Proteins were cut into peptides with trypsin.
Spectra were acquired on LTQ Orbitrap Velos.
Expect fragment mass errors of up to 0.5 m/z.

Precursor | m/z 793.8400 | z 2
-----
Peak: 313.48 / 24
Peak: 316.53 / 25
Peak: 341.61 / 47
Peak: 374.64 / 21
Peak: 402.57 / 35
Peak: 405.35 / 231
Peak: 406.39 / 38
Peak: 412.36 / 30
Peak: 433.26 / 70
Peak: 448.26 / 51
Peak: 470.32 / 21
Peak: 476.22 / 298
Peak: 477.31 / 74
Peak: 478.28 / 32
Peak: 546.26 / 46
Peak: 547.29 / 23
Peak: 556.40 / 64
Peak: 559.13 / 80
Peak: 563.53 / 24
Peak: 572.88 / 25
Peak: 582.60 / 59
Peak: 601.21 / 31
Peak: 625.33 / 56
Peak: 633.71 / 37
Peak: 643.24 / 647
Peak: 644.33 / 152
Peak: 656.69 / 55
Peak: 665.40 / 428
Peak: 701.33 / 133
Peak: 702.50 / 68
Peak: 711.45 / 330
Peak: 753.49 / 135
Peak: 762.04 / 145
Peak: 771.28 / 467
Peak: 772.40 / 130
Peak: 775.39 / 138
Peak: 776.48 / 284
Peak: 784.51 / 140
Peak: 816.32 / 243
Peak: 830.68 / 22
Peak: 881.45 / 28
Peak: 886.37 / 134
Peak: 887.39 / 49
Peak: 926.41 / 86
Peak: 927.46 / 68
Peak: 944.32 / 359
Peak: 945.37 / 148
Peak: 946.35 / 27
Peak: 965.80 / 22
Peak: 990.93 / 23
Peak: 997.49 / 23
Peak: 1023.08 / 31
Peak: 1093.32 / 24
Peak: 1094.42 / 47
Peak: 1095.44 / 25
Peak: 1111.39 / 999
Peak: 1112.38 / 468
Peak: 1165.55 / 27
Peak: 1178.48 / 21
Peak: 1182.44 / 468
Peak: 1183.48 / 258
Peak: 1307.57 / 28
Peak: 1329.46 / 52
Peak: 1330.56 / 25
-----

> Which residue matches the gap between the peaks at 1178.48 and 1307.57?
The peaks are 129.09 apart, matching glutamate (E) with residue mass 129.04.

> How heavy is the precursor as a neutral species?
Take the m/z, subtract 1.00728, multiply what remains by 2, and you get 1585.665 Da.

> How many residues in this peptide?
13 residues long.

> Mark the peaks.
{"448.26": "a4", "476.22": "b4", "477.31": "b4 isotope", "546.26": "y4", "556.40": "y9²⁺", "625.33": "y5-H2O", "643.24": "y5", "644.33": "y5 isotope", "665.40": "y11²⁺", "701.33": "b6", "702.50": "b6 isotope", "711.45": "b12²⁺", "771.28": "y6", "772.40": "y6 isotope", "816.32": "b7", "886.37": "y7", "887.39": "y7 isotope", "926.41": "b8-H2O", "944.32": "b8", "945.37": "b8 isotope", "1094.42": "y9-NH3", "1095.44": "y9-NH3 isotope", "1111.39": "y9", "1112.38": "y9 isotope", "1165.55": "y10-NH3", "1178.48": "b10", "1182.44": "y10", "1183.48": "y10 isotope", "1307.57": "b11", "1329.46": "y11", "1330.56": "y11 isotope"}

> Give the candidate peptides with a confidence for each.
AWM[+15.9949]APQDQPHENF
How sure: confident

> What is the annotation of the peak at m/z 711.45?
Ion b12²⁺ is the peak at m/z 711.45: the first 12 residues (AWMAPQDQPHEN), charge 2+.

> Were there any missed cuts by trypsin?
There are none.